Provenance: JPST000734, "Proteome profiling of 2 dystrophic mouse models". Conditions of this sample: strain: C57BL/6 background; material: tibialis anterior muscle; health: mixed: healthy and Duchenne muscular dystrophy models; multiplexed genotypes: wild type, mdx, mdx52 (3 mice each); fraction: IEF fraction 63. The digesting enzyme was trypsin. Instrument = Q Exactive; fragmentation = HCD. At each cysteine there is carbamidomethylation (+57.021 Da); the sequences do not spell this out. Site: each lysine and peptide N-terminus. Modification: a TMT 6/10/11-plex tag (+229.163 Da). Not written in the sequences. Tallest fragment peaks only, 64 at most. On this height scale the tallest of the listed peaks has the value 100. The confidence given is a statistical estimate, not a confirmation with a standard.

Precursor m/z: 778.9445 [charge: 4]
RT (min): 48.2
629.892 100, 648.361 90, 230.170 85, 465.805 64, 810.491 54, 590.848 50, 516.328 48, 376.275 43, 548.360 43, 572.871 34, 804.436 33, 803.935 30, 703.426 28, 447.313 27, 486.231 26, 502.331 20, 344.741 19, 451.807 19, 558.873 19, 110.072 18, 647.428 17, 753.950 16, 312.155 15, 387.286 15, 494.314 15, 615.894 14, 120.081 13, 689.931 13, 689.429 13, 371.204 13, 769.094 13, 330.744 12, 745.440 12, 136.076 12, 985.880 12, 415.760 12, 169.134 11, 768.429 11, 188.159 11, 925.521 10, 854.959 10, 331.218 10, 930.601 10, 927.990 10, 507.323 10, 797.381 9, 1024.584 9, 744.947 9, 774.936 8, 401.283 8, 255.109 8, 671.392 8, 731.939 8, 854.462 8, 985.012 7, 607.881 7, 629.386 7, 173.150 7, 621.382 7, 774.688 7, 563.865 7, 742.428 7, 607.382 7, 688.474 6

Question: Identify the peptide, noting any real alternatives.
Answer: TKIETLNFTPVDDRVDYVTAK [99%]

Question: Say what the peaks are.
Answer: 629.892: b7++, 648.361: y9++, 230.170: tag ion, 465.805: b4++, 810.491: y5, 590.848: y8++, 516.328: b5++, 376.275: y1, 548.360: y3, 572.871: b6++, 804.436: y12++ isotope, 803.935: y12++, 703.426: b8++, 447.313: y2, 486.231: internal VDDR, 344.741: b2++, 647.428: y4, 753.950: b9++, 312.155: internal PVD, 120.081: immonium F, 371.204: internal DRV, 745.440: b9-NH3++, 136.076: immonium Y, 768.429: b16+++, 925.521: y6, 854.959: y13++ isotope, 331.218: b1, 930.601: b4, 927.990: y14++, 507.323: b5-H2O++, 1024.584: y7, 744.947: b9-H2O++, 774.936: parent-NH3++++ isotope, 401.283: b3++, 854.462: y13++, 985.012: y15++, 621.382: b7-NH3++, 774.688: parent-NH3++++, 563.865: b6-H2O++, 688.474: b2

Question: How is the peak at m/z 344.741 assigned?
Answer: m/z 344.741: b2++, the first 2 residues (TK), charge 2+.